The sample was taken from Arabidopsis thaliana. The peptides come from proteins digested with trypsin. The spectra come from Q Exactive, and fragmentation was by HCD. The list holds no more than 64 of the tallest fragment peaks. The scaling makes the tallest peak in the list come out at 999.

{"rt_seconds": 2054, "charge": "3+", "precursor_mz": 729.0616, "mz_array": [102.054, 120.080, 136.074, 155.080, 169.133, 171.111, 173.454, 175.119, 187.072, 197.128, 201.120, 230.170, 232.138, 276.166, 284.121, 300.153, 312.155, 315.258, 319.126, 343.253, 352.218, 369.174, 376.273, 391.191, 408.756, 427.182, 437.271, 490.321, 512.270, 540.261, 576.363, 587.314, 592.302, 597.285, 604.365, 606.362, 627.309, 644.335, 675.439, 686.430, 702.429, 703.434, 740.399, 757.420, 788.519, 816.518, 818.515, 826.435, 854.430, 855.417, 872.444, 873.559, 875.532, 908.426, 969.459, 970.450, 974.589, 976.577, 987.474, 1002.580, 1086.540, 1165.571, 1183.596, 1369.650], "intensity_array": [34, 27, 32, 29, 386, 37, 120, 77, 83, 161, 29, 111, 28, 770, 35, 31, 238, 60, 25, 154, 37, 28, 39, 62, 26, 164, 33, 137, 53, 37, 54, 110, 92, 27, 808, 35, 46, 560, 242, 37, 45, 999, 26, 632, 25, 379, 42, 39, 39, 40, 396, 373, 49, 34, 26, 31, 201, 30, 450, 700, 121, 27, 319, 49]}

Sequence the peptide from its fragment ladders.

The neutral mass of the precursor (m/z 729.0616, 3+) is 2184.163 Da.

Start at 19.018 (water plus a proton) and follow the y series from the C-terminus:
y1 175.119: +156.101 = R
y2 276.166: +101.047 = T
y3 391.191: +115.025 = D
y5 587.314: +196.123 = tentatively P + V, order unknown
y6 644.335: +57.021 = G
y7 757.420: +113.085 = L/I
y8 872.444: +115.024 = maybe D
y9 987.474: +115.030 = D
y10 1086.540: +99.066 = V
y11 1183.596: +97.056 = P
y13 1369.650: +186.054 = tentatively A + D, or E + G, order unknown
Step from the last y ion to MH+: 815.52 = residues left unassigned

The b-ion series, read from the N-terminus, with a start of 1.007 (one proton):
b1 343.253: +342.246 = L/I with the terminal +229.16
b2 490.321: +147.068 = F
b3 604.365: +114.044 = N
b4 703.434: +99.069 = V
b5 816.518: +113.084 = L/I
b 1002.580: +186.062 = tentatively W, or A + D, or E + G, order unknown

Together the steps give (+229.16)-LFNVL[186.062 Da]PVD[115.024 Da]LG[196.123 Da]DTR, with each open stretch written as its mass. L is written for L/I.

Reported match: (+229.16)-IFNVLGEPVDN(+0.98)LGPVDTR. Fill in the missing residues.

Gap 186.062 -> GE (186.064)
Gap 115.024 -> N(+0.98) (115.027)
Gap 196.123 -> PV (196.121)
Total: 2184.163 Da calculated, 2184.163 Da from the precursor.

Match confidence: 0.99
Fragment ions:
703.434 b(4)
604.365 b(3)
276.166 y(2)
1002.580 b(7)
757.420 y(7)
644.335 y(6)
987.474 y(9)
872.444 y(8)
169.133 internal PV-CO
816.518 b(5)
1183.596 y(11)
675.439 a(4)
312.155 internal PVD
974.589 a(7)
427.182 internal PVDN(+0.98)
197.128 internal PV
343.253 b(1)
490.321 b(2)
1086.540 y(10)
230.170 intact tag
587.314 y(5)
592.302 y(11)^2
187.072 internal GE
175.119 y(1)
391.191 y(3)
315.258 a(1)
1369.650 y(13)
627.309 y(6)-NH3
855.417 y(8)-NH3
854.430 y(8)-H2O
171.111 internal LG
284.121 internal GEP
102.054 imm. E
970.450 y(9)-NH3
300.153 internal LGE
155.080 internal GP
369.174 internal GPVD
120.080 imm. F
597.285 internal PVDN(+0.98)LG
740.399 y(7)-NH3
969.459 y(9)-H2O
788.519 a(5)